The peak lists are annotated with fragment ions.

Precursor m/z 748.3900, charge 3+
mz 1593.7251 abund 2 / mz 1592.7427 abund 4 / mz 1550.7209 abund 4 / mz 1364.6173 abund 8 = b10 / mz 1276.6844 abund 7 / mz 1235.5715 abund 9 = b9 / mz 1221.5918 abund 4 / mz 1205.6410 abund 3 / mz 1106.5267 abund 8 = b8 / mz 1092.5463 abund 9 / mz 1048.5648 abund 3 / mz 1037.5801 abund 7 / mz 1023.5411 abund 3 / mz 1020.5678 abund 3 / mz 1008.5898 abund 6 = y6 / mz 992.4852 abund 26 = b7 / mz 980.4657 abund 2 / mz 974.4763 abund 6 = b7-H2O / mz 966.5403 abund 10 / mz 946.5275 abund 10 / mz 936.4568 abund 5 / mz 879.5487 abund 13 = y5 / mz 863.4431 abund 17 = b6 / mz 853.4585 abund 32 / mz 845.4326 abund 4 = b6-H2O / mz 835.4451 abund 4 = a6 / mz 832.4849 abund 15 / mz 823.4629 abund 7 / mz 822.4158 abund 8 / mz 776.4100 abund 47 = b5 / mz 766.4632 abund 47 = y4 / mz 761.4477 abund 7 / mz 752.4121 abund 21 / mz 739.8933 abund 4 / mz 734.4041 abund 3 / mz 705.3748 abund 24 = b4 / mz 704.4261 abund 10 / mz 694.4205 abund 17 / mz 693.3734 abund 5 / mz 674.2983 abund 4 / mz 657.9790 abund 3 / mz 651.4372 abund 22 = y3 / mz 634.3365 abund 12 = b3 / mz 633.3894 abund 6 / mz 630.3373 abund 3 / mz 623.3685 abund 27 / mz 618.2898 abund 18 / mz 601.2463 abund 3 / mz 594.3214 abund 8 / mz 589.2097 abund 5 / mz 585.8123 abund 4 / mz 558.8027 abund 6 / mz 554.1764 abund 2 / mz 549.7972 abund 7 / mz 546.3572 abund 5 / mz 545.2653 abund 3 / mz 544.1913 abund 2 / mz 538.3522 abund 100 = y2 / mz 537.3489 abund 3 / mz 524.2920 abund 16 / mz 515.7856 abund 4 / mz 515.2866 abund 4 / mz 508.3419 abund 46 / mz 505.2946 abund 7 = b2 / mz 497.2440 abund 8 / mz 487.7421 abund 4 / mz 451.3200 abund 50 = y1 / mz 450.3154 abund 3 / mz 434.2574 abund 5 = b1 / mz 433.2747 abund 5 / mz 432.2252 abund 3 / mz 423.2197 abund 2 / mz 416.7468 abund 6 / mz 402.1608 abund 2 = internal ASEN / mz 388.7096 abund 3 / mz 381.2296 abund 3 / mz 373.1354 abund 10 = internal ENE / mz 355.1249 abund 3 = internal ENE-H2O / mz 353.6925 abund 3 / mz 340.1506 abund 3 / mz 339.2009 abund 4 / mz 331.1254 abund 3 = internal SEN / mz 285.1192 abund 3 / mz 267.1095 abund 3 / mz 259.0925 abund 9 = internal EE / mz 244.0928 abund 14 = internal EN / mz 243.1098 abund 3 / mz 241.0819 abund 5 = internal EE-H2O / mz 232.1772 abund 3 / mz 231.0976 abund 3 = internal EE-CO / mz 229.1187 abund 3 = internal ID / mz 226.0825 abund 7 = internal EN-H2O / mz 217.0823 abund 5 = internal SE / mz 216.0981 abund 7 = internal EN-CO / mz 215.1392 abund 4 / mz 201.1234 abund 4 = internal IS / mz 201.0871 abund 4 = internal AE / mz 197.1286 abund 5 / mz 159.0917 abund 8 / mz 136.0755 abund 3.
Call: [TMTpro]-EAEAASENEEIDISK[TMTpro]
Estimated confidence: 0.99
Formula: C82[13C]14H157N19[15N]4O37; Calculated mass: 2242.1462 Da; Explained intensity: 51%; Source protein: FRY like transcription coactivator (Fryl, F8VQ05); Protein positions: 2875-2889; Protein's organism: Mus musculus; Measured neutral mass: 2242.148 Da
Looks chimeric with: [TMTpro]-QLSAGANTSAALTEDGK[TMTpro] (3+), giving y2 508.3419, b2 546.3572, y3 623.3685, b3 633.3894, b4 704.4261, y4 752.4121, b5 761.4477, b6 832.4849, y5 853.4585, b7 946.5275, y6 966.5403, y7 1037.5801, b10 1205.6410, b11 1276.6844

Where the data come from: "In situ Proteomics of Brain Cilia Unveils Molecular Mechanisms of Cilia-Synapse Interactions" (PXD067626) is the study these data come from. The origin of the sample is Mus musculus. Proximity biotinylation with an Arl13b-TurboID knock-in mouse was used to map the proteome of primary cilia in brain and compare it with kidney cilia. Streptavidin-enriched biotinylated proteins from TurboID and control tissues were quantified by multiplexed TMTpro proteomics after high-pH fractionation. Sample details: extract: streptavidin-enriched biotinylated proteins. Protease used: trypsin. The experiment used HCD for fragmentation.